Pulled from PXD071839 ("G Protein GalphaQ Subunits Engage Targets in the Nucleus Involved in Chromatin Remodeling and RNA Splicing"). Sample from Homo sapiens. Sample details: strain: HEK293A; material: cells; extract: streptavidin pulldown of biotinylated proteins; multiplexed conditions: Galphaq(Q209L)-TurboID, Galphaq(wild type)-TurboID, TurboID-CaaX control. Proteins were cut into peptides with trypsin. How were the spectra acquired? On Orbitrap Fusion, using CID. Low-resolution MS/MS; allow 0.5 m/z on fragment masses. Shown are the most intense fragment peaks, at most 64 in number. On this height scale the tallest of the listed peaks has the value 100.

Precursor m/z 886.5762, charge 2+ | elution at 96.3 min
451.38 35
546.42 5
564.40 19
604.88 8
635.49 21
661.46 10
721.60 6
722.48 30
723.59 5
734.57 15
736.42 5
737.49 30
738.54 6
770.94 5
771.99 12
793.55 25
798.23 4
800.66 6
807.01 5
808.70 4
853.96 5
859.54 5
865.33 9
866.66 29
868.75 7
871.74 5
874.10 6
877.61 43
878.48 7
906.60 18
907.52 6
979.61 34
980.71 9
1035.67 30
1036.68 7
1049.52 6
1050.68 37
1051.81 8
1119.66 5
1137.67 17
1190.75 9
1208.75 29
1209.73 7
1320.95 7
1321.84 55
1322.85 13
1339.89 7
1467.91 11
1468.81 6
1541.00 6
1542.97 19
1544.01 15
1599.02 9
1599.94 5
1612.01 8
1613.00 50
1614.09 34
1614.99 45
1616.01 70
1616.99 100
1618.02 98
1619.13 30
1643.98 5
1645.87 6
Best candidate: (tmtpro)-K(tmtpro)ELASALK(tmtpro) (confidence 0.99)
Elemental formula: C62[13C]21H145N13[15N]6O21
Precursor error: -0.6 ppm
Matched intensity: 46%
Cleavages seen: 7 of 7
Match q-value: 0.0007
Order taken from the database: none
Peak annotations:
- y1, 451.38
- y2-H2O, 546.42
- y2, 564.40
- b6++, 604.88
- y3, 635.49
- b7++, 661.46
- y4, 722.48
- y4 isotope, 723.59
- b1, 737.49
- b1 isotope, 738.54
- y5, 793.55
- b2, 866.66
- parent-H2O++, 877.61
- y6, 906.60
- y6 isotope, 907.52
- b3, 979.61
- b3 isotope, 980.71
- y7, 1035.67
- y7 isotope, 1036.68
- b4, 1050.68
- b4 isotope, 1051.81
- b5-H2O, 1119.66
- b5, 1137.67
- b6-H2O, 1190.75
- b6, 1208.75
- b6 isotope, 1209.73
- b7, 1321.84
- b7 isotope, 1322.85